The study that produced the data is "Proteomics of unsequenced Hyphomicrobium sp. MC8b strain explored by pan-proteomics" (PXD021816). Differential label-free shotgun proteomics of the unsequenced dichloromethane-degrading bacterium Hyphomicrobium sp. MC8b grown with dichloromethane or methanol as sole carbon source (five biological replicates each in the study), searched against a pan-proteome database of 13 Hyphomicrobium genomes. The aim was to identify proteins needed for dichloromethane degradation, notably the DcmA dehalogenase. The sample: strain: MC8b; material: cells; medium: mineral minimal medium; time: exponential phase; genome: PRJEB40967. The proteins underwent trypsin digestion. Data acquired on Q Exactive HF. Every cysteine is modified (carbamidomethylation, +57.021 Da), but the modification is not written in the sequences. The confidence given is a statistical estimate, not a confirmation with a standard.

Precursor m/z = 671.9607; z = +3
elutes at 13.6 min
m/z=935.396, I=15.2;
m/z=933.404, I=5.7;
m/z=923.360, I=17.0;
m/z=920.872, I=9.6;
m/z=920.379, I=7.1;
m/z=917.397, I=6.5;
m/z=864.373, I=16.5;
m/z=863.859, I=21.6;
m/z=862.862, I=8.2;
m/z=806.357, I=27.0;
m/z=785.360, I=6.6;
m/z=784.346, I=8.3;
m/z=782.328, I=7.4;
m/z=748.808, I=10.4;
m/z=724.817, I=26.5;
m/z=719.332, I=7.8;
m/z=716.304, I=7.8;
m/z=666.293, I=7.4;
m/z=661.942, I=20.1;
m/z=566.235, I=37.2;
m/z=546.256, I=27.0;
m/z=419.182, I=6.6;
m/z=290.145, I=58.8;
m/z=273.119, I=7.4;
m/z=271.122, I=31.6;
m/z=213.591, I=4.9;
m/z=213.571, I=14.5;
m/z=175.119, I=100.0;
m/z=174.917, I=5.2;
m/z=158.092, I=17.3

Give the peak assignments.
| m/z | ion |
|---|---|
| 175.12 | y1 +R |
| 290.15 | y2 +D |
| 419.18 | y3 +E |
| 719.33 | y6 +SNV |
| 806.36 | y7 +S |
| 935.40 | y8 +E |
| 546.26 | y9++ +R |
| 724.82 | y12++ +QND |
| 782.33 | y13++ +D |
| 863.86 | y14++ +Y |
| 566.24 | b4 |
| 923.36 | b7 +QND |
| 748.81 | b12++ |
| 862.86 | b14++ +VE |
| 920.38 | b15++ +D |
| 158.09 | y1-NH3 |
| 273.12 | y2-NH3 |
| 917.40 | y8-H2O |
| 716.30 | y12-NH3++ |
| 933.40 | y15-NH3++ |
| 271.12 | b2-NH3 |

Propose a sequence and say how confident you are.
MRYDQNDRESSNVEDR
Certainty: 0.99

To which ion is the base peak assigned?
m/z 175.119, ion y1, the last residue (R), charge 1+.

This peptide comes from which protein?
Metalloprotease (HYPDE_30113, N0B618, Hyphomicrobium denitrificans), residues 1 to 16.